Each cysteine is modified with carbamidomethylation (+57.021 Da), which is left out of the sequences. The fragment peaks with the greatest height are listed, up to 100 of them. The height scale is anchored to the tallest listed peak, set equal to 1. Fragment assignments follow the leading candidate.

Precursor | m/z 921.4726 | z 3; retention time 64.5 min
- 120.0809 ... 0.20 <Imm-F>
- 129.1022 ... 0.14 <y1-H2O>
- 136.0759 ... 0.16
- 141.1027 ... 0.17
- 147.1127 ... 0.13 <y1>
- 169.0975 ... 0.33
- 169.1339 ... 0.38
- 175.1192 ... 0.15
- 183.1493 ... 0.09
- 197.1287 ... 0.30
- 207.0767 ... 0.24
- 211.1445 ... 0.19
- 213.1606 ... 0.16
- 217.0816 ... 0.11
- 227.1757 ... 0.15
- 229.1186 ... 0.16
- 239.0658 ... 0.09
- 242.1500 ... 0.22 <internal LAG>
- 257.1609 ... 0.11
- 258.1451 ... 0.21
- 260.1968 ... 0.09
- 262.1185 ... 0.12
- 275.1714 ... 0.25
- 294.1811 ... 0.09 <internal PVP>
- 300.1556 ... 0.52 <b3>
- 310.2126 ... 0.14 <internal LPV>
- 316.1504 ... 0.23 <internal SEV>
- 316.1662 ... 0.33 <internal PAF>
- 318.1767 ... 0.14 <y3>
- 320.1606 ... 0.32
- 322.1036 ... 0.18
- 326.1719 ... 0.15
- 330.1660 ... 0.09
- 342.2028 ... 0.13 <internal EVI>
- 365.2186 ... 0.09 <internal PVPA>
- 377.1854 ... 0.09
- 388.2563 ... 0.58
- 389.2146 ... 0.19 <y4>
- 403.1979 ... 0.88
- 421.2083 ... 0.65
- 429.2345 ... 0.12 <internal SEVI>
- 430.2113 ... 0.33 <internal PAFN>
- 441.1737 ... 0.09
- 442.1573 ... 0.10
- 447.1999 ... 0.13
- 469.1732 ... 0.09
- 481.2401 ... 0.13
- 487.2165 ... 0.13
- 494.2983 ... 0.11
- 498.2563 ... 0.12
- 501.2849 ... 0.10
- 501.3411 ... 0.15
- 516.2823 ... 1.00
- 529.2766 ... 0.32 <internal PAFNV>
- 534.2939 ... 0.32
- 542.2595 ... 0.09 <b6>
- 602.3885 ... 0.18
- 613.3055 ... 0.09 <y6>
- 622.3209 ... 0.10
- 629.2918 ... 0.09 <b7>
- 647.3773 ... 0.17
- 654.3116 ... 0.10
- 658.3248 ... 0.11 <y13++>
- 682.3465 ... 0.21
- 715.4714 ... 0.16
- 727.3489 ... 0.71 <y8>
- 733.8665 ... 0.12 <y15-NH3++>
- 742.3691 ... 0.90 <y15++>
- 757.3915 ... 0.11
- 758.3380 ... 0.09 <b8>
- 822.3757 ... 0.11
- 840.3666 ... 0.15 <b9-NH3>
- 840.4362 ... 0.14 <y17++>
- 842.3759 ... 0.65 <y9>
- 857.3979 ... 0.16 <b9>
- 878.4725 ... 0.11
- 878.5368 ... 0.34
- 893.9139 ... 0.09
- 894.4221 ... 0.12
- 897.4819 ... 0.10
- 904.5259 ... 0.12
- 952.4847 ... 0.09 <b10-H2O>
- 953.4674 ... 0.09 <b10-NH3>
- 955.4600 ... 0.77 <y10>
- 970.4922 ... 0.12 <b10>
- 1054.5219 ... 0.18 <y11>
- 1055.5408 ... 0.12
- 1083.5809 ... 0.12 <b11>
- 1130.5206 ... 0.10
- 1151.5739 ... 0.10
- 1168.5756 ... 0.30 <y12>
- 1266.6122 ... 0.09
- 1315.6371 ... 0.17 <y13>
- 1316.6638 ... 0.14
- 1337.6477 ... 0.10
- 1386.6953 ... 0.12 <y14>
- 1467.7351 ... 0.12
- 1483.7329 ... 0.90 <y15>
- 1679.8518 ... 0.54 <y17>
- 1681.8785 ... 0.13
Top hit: ADLAGNSEVILPVPAFNVIN(deam)GGSHAGNK
Posterior probability: 99%
Modifications: deamidation on N20
Calculated mass: 2761.4035 Da
Mass error: -2.7 ppm
Backbone bonds with an ion: 19 of 27
Protein match: Alpha-enolase (ENO1, P06733)
Position in protein: 135-162
Protein's organism: Homo sapiens
Neutral mass: 2761.396 Da

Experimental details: Species of origin: Homo sapiens. Fragmentation | HCD.